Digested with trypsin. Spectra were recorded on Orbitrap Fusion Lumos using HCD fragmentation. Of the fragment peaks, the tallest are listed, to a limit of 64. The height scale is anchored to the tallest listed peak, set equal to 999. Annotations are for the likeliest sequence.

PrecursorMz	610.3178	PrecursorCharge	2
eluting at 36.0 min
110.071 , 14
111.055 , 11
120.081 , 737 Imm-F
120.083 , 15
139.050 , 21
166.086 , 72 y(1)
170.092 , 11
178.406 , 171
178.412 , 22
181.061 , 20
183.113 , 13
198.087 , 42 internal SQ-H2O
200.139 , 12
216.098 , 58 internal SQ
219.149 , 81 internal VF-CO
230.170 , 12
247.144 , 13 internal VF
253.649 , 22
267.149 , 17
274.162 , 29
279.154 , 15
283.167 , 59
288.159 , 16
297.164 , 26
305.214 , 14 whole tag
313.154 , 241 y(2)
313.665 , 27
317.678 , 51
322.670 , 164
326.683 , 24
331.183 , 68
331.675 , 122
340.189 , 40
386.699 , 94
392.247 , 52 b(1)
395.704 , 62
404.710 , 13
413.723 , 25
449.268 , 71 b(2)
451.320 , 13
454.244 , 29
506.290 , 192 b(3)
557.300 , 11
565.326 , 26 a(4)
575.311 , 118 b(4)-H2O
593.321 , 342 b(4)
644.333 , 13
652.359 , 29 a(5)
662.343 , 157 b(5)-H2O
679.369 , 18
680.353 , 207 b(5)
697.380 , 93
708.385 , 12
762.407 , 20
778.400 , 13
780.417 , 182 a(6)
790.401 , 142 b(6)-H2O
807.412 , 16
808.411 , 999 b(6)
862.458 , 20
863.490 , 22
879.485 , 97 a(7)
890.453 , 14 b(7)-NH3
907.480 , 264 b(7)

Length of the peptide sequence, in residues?
9 residues long.

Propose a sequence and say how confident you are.
[TMTpro]-SGGSSQVFF [0.99]

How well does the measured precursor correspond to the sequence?
The error is +0.4 ppm, given a calculated m/z of 610.3175.

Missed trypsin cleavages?
There are none.

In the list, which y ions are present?
y1 and y2.